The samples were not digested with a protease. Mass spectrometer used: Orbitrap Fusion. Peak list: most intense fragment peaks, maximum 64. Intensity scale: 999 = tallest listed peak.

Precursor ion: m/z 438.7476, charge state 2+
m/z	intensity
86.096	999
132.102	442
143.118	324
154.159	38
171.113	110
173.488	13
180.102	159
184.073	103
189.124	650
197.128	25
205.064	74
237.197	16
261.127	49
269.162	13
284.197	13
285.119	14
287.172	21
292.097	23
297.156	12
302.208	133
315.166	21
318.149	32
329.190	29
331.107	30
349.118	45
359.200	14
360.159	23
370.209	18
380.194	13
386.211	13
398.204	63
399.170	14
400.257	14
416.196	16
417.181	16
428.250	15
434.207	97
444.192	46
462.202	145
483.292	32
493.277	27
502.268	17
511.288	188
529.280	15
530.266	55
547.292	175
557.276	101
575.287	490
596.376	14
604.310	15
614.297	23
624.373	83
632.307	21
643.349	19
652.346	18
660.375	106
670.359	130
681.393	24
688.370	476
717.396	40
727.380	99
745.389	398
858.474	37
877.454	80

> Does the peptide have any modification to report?
Yep: oxidation on M2.

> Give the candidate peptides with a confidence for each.
IM(+15.99)GSGILGL
Reliability: secure
Other contenders: none close

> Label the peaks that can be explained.
  86.10 imm. L/I
  132.10 y1
  171.11 y2-H2O
  189.12 y2
  197.13 b2-CH4SO
  205.06 int. M(+15.99)G
  261.13 b2
  284.20 y3-H2O
  292.10 int. M(+15.99)GS
  302.21 y3
  315.17 int. GSGI
  318.15 b3
  349.12 int. M(+15.99)GSG
  398.20 b5-CH4SO
  434.21 a5
  444.19 b5-H2O
  462.20 b5
  511.29 b6-CH4SO
  547.29 a6
  557.28 b6-H2O
  575.29 b6
  624.37 b7-CH4SO
  660.38 a7
  670.36 b7-H2O
  681.39 b8-CH4SO
  688.37 b7
  717.40 a8
  727.38 b8-H2O
  745.39 b8

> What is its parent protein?
Sodium-coupled neutral amino acid transporter 5 (SLC38A5, Q8WUX1), residues 61 to 69 (other genes whose proteins hold it: 4).

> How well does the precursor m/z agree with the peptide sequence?
Theory gives m/z 438.7466; the error is then +2.3 ppm.

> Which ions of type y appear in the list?
y1, y2 and y3.